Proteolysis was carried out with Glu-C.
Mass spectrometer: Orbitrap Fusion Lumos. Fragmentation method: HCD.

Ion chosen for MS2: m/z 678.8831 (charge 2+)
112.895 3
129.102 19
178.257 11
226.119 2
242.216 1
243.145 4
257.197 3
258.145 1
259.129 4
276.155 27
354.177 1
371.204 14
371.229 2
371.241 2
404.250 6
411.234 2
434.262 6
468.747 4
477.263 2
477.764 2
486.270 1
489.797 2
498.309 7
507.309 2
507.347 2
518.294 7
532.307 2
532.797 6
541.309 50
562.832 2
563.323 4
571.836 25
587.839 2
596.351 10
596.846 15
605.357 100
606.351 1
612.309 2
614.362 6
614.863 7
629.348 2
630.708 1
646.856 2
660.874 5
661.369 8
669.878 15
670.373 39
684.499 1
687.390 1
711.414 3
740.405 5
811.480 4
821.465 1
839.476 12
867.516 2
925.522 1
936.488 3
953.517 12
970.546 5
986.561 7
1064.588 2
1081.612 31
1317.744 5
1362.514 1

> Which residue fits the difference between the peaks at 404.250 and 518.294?
Gap of 114.044 observed, consistent with residue mass 114.043 for asparagine (N).

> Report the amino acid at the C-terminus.
Glutamate, symbol E.

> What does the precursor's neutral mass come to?
Neutral mass: 1355.752 Da; formula: (m/z − 1.00728) × 2.

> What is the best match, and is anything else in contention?
VDRPGSKVNKKE (confident, 99%)

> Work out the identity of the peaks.
b11 2+	605.357
b10 2+	541.309
parent-NH3 2+	670.373
b10	1081.612
y2	276.155
y10 2+	571.836
b11-NH3 2+	596.846
parent-H2O 2+	669.878
b3	371.204
b8	839.476
b9	953.517
b11-H2O 2+	596.351
y9	986.561
y4	518.294
y3	404.250
b10-NH3 2+	532.797
b7	740.405
y10-NH3 2+	563.323
internal NK	243.145
a8	811.480
y2-NH3	259.129
b9-NH3 2+	468.747
internal KK	257.197
b9-NH3	936.488
b10-H2O 2+	532.307
b8-H2O 2+	411.234
b10-NH3	1064.588
b9 2+ iso1	477.764
y10-H2O 2+	562.832
y11 2+	629.348
b9 2+	477.263
b6	612.309
internal NKK	371.241
a9	925.522
b3-NH3	354.177
b8-H2O	821.465
y2-H2O	258.145

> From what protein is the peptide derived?
Large ribosomal subunit protein uL3 (RPL3, P39023), residues 60 to 71.

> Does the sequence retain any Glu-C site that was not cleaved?
Zero missed sites.

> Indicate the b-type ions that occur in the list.
b3, b6, b7, b8, b9, b10 and b11.